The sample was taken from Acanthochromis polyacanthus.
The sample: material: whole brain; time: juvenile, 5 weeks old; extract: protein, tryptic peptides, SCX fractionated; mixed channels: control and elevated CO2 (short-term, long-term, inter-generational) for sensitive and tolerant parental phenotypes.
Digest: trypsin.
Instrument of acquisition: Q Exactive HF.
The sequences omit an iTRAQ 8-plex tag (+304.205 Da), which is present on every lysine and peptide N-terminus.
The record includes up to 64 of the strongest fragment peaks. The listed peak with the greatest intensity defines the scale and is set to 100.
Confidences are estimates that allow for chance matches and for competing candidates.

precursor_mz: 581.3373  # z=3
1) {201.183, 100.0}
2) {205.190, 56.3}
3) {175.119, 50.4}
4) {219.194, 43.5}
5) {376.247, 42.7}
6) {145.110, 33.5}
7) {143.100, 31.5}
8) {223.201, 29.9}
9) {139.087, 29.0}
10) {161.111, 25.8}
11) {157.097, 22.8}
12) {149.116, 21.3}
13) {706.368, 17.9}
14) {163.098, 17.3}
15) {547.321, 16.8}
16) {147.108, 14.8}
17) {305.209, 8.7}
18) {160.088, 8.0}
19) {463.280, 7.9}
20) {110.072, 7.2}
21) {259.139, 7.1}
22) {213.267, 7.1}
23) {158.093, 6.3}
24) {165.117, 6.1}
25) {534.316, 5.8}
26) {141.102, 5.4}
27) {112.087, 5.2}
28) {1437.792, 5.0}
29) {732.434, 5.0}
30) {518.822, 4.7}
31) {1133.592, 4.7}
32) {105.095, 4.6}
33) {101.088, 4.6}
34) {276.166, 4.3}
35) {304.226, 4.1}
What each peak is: 175.119 y1; 376.247 b1; 706.368 b5; 547.321 y5; 305.209 whole tag; 463.280 b2; 259.139 y2-17; 158.093 y1-17; 534.316 b3; 112.087 Imm-R-17; 518.822 y7^2; 276.166 y2
Match: ASAGDGKGTLTR
Estimated probability: 0.99
Modified residues: only the fixed ones
Protein: Myelin basic protein (A0A3Q1EK22)
Protein positions: 107-118
Protein's organism: Acanthochromis polyacanthus
Observed mass: 1740.990 Da
Order not fixed by the main ion series: G4-D5, G6-K7, G8-L10